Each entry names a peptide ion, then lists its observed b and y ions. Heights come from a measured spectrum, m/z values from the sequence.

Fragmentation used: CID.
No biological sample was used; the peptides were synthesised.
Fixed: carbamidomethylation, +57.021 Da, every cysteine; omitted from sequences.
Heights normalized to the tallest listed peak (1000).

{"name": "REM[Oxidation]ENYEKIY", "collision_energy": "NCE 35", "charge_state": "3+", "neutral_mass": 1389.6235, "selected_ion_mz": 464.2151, "x": [182.0812, 217.0968, 276.6550, 281.6181, 286.1510, 295.1652, 338.6396, 358.1867, 415.2082, 420.1713, 423.2602, 433.1864, 479.7295, 484.6925, 548.7401, 552.3028, 553.2471, 562.2290, 605.2820, 617.7684, 676.2719, 715.3661, 829.4091, 839.3352, 968.3778, 1096.4728], "ab": [557, 11, 23, 91, 45, 45, 295, 216, 148, 511, 159, 170, 11, 34, 102, 557, 148, 102, 1000, 11, 239, 364, 23, 23, 11, 23], "ion": ["y1", "b3^2", "y4^2", "b4^2", "b2", "y2", "b5^2", "y5^2", "y6^2", "b6^2", "y3", "b3", "y7^2", "b7^2", "b8^2", "y4", "y8^2", "b4", "b9^2", "y9^2", "b5", "y5", "y6", "b6", "b7", "b8"]}

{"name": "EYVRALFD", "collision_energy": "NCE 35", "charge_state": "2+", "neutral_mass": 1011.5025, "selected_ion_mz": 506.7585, "x": [281.1132, 293.1132, 394.1973, 440.2398, 465.2344, 548.2827, 619.3198, 621.3355, 720.4039, 732.4039, 879.4723], "ab": [1000, 31, 46, 215, 46, 15, 15, 123, 92, 231, 46], "ion": ["y2", "b2", "y3", "b7^2", "y4", "b4", "b5", "y5", "y6", "b6", "b7"]}

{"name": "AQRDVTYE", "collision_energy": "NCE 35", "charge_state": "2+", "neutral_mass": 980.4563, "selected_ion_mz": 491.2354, "x": [148.0604, 200.1030, 311.1237, 356.2041, 391.6876, 412.1714, 417.7089, 455.7169, 471.2310, 511.2399, 570.2994, 626.2668, 671.3471, 782.3679, 834.4105], "ab": [150, 50, 650, 70, 30, 210, 320, 90, 160, 30, 460, 30, 970, 150, 1000], "ion": ["y1", "b2", "y2", "b3", "y6^2", "y3", "b7^2", "y7^2", "b4", "y4", "b5", "y5", "b6", "y6", "b7"]}

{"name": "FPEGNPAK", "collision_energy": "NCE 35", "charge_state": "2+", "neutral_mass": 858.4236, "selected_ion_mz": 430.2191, "x": [147.1128, 218.1499, 245.1284, 315.2027, 356.6848, 374.1711, 486.2671, 545.2354, 615.3097, 712.3624, 713.3253], "ab": [20, 20, 80, 40, 1000, 90, 90, 30, 260, 120, 70], "ion": ["y1", "y2", "b2", "y3", "y7^2", "b3", "y5", "b5", "y6", "y7", "b7"]}

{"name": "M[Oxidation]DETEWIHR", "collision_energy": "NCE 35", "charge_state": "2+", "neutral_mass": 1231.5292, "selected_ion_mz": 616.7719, "x": [175.1190, 263.0696, 312.1779, 392.1122, 421.2194, 425.2619, 485.7407, 493.1599, 543.2542, 611.3412, 740.3839, 808.2818, 841.4315, 921.3658, 970.4741, 1058.4248, 1085.5011], "ab": [111, 333, 852, 407, 37, 741, 370, 185, 74, 704, 556, 222, 1000, 259, 370, 481, 111], "ion": ["y1", "b2", "y2", "b3", "y6^2", "y3", "y7^2", "b4", "y8^2", "y4", "y5", "b6", "y6", "b7", "y7", "b8", "y8"]}

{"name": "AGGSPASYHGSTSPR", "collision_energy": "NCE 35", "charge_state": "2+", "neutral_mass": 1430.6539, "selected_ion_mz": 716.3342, "x": [272.1717, 273.1194, 359.2037, 370.1721, 371.1855, 441.2092, 460.2514, 496.2332, 528.2413, 531.7518, 547.2834, 580.2782, 604.3049, 623.7942, 652.3049, 680.8157, 691.3046, 741.3638, 828.3635, 885.3849, 904.4272, 972.4170, 991.4592, 1062.4963, 1073.4647, 1159.5491, 1160.4967], "ab": [30, 20, 40, 10, 20, 20, 40, 60, 20, 30, 80, 1000, 420, 100, 120, 50, 30, 440, 180, 40, 220, 20, 220, 70, 30, 200, 140], "ion": ["y2", "b4", "y3", "b5", "y7^2", "b6", "y4", "y9^2", "b7", "y10^2", "y5", "y11^2", "y6", "y12^2", "y13^2", "y14^2", "b8", "y7", "b9", "b10", "y8", "b11", "y9", "y10", "b12", "y11", "b13"]}

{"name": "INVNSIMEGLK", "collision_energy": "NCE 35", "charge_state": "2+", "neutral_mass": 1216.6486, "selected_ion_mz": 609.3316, "x": [228.1343, 260.1969, 317.2183, 327.2027, 441.2456, 446.2609, 495.7681, 528.2776, 552.7896, 577.3014, 641.3617, 690.3855, 772.4022, 777.4175, 891.4604, 901.4448, 958.4662, 990.5289, 1071.5503, 1104.5718], "ab": [440, 10, 110, 190, 100, 150, 70, 60, 100, 340, 70, 220, 40, 430, 940, 50, 20, 1000, 120, 130], "ion": ["b2", "y2", "y3", "b3", "b4", "y4", "y9^2", "b5", "y10^2", "y5", "b6", "y6", "b7", "y7", "y8", "b8", "b9", "y9", "b10", "y10"]}

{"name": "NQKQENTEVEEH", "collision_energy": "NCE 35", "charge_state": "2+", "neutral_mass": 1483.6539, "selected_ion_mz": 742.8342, "x": [243.1088, 285.1194, 371.2037, 414.1619, 499.2623, 513.2303, 621.7835, 628.3049, 642.2729, 665.2995, 685.8127, 742.3478, 857.3635, 972.4381, 986.4061, 1071.5065, 1114.4647, 1200.5491, 1242.5597, 1329.5917], "ab": [150, 70, 40, 130, 100, 90, 300, 300, 120, 1000, 50, 30, 100, 110, 230, 30, 350, 180, 130, 250], "ion": ["b2", "y2", "b3", "y3", "b4", "y4", "y10^2", "b5", "y5", "b11^2", "y11^2", "b6", "y7", "b8", "y8", "b9", "y9", "b10", "y10", "b11"]}

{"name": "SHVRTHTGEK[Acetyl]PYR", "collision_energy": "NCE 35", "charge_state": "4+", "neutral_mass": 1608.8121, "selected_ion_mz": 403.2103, "x": [175.1190, 218.1212, 225.0982, 303.1739, 335.8335, 338.1823, 359.6908, 377.5245, 392.5354, 435.2350, 438.7254, 446.7298, 462.5810, 503.2467, 588.2994], "ab": [20, 150, 20, 30, 20, 60, 10, 30, 1000, 810, 20, 20, 20, 180, 130], "ion": ["y1", "y3^2", "b2", "y4^2", "b9^3", "y2", "b6^2", "y9^3", "b10^3", "y3", "b8^2", "y7^2", "y11^3", "b9^2", "b10^2"]}

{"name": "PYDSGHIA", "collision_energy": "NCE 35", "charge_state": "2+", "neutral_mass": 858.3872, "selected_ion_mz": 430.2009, "x": [203.1390, 242.6293, 261.1234, 300.1428, 329.1350, 340.1979, 376.1503, 381.6745, 385.6770, 397.2194, 463.1823, 484.2514, 520.2038, 599.2784, 657.2627, 762.3417], "ab": [136, 12, 259, 235, 827, 25, 235, 49, 1000, 123, 25, 198, 25, 864, 766, 259], "ion": ["y2", "y5^2", "b2", "y6^2", "b6^2", "y3", "b3", "y7^2", "b7^2", "y4", "b4", "y5", "b5", "y6", "b6", "y7"]}

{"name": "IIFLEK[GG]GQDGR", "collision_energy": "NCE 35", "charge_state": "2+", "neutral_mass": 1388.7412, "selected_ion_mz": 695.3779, "x": [227.1754, 232.1404, 347.1674, 374.2438, 387.6963, 429.7578, 452.2176, 458.2686, 475.2259, 487.3279, 508.7596, 522.2979, 532.2474, 582.2938, 608.3220, 616.3705, 638.8359, 774.3853, 858.5084, 903.4279, 915.5298, 1016.5120, 1043.5884, 1158.6154, 1163.5803, 1215.6368], "ab": [80, 130, 300, 170, 20, 10, 60, 50, 90, 110, 110, 50, 510, 1000, 120, 130, 780, 320, 290, 350, 100, 140, 170, 90, 230, 70], "ion": ["b2", "y2", "y3", "b3", "y6^2", "b6^2", "y7^2", "b7^2", "y4", "b4", "y8^2", "b8^2", "y5", "y9^2", "b10^2", "b5", "y10^2", "y6", "b6", "y7", "b7", "y8", "b8", "b9", "y9", "b10"]}

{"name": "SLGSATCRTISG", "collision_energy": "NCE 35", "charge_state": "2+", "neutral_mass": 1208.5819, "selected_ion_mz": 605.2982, "x": [201.1234, 258.1448, 276.1554, 345.1768, 347.1711, 377.2031, 416.2140, 417.2003, 433.2134, 467.7242, 476.7295, 505.2402, 517.2617, 524.2662, 533.3042, 561.7822, 567.7822, 677.2923, 693.3348, 794.3825, 833.3934, 865.4196, 934.4411, 952.4517, 1009.4731, 1047.5251], "ab": [30, 30, 20, 50, 30, 40, 90, 110, 120, 150, 30, 270, 120, 510, 120, 230, 1000, 20, 100, 230, 60, 80, 150, 30, 140, 310], "ion": ["b2", "b3", "y3", "b4", "y6^2", "y4", "b5", "b8^2", "y8^2", "b9^2", "y9^2", "y10^2", "b6", "b10^2", "y5", "y11^2", "b11^2", "b7", "y6", "y7", "b8", "y8", "b9", "y9", "y10", "b10"]}

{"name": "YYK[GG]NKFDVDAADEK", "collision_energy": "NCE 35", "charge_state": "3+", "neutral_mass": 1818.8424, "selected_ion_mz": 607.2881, "x": [276.1554, 327.1339, 374.1796, 391.1823, 406.2085, 431.6931, 462.2195, 479.7427, 505.2273, 533.2566, 537.2562, 569.2719, 586.7904, 626.2962, 644.3038, 648.2835, 679.8224, 683.3148, 715.3409, 747.3519, 772.8544, 811.4097, 828.8969, 837.3757, 862.3788, 958.4781, 1009.4473, 1073.5051, 1172.5735, 1287.6005], "ab": [190, 30, 170, 60, 20, 10, 60, 140, 50, 130, 260, 370, 200, 40, 140, 190, 90, 30, 140, 690, 1000, 60, 60, 60, 190, 10, 40, 30, 40, 10], "ion": ["y2", "b2", "y7^2", "y3", "b5^2", "y8^2", "y4", "b6^2", "y9^2", "y5", "b7^2", "b3", "b8^2", "y11^2", "b9^2", "y6", "b10^2", "b4", "b11^2", "y7", "b12^2", "b5", "y13^2", "b13^2", "y8", "b6", "y9", "b7", "b8", "b9"]}